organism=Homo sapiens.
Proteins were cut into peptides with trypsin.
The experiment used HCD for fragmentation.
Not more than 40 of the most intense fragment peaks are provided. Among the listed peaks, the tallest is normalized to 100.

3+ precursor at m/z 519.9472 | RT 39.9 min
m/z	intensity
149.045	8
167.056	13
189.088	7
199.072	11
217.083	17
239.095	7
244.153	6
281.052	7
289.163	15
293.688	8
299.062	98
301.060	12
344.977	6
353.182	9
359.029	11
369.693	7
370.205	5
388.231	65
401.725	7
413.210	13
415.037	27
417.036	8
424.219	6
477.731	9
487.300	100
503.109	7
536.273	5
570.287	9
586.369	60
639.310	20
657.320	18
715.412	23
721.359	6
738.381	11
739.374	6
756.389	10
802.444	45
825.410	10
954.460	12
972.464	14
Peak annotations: 487.300 is y4, 388.231 is y3, 586.369 is y5, 802.444 is y7, 715.412 is y6, 639.310 is b6-H2O, 657.320 is b6, 217.083 is internal ES, 289.163 is y2, 972.464 is b9, 954.460 is b9-H2O, 738.381 is b7-H2O, 199.072 is internal ES-H2O, 756.389 is b7, 825.410 is b8-H2O, 570.287 is b5, 353.182 is b3-NH3, 293.688 is y5++, 401.725 is y7++, 189.088 is internal ES-CO, 244.153 is y4++, 424.219 is b4-NH3, 370.205 is b3
Putative peptide: QLQAESVSEVVVNR
P(correct): 0.99
Molecular formula: C65H112N20O24
Monoisotopic mass: 1556.8158 Da
Matched intensity: 66%
From protein: DNA-directed RNA polymerase, mitochondrial (POLRMT, O00411)
Position in protein: 72-85
Species: Homo sapiens
Residues whose order the peaks leave open: Q1-Q3, A4-E5, N13-R14